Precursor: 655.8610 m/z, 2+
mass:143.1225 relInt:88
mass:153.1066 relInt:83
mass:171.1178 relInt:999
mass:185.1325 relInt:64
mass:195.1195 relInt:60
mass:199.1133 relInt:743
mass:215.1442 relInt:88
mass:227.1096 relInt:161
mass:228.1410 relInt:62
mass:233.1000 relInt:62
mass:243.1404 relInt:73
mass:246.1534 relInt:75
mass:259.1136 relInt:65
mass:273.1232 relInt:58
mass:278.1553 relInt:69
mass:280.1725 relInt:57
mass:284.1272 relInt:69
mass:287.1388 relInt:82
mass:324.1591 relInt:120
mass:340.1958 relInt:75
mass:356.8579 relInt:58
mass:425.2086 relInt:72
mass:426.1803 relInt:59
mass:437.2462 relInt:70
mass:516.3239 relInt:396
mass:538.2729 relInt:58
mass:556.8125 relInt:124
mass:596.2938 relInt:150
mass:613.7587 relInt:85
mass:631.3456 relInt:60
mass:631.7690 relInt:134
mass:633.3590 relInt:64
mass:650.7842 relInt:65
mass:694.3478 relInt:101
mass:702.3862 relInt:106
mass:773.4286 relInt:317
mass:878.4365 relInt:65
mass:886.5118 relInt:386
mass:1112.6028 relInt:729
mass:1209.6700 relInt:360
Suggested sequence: TPPELAADIVER
Match confidence: 99%
Chemical formula: C57H95N15O20
Error: +15.0 ppm
Bond coverage: 7 of 11
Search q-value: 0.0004
Neutral mass: 1309.707 Da
Order taken from the database: P3-E4, I9-R12
Explained peaks:
m/z 516.3239: y4
m/z 631.3456: y5 +D
m/z 702.3862: y6 +A
m/z 773.4286: y7 +A
m/z 886.5118: y8 +L
m/z 1112.6028: y10 +PE
m/z 556.8125: y10^2
m/z 1209.6700: y11 +P
m/z 199.1133: b2 +TP
m/z 425.2086: b4 +PE
m/z 287.1388: y2-NH3
m/z 278.1553: b3-H2O
m/z 171.1178: a2
m/z 185.1325: int(LA)
m/z 195.1195: int(PP)
m/z 215.1442: int(EL-CO)
m/z 227.1096: int(PE)
m/z 243.1404: int(EL)
m/z 324.1591: int(PPE)
m/z 340.1958: int(PEL)
m/z 437.2462: int(PPEL)

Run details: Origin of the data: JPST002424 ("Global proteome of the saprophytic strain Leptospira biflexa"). The study catalogues the global proteome of the saprophytic spirochete Leptospira biflexa serovar Patoc strain Patoc 1 (Paris). It compares the proteome with that of pathogenic Leptospira interrogans by orthology analysis. The runs are gel sections of SDS-PAGE lanes of L. biflexa protein samples. Conditions of this sample: organism: Leptospira biflexa; strain: serovar Patoc strain Patoc 1 (Paris); fraction: gel section 9. The enzyme used for digestion was trypsin. Mass spectrometer: Q Exactive.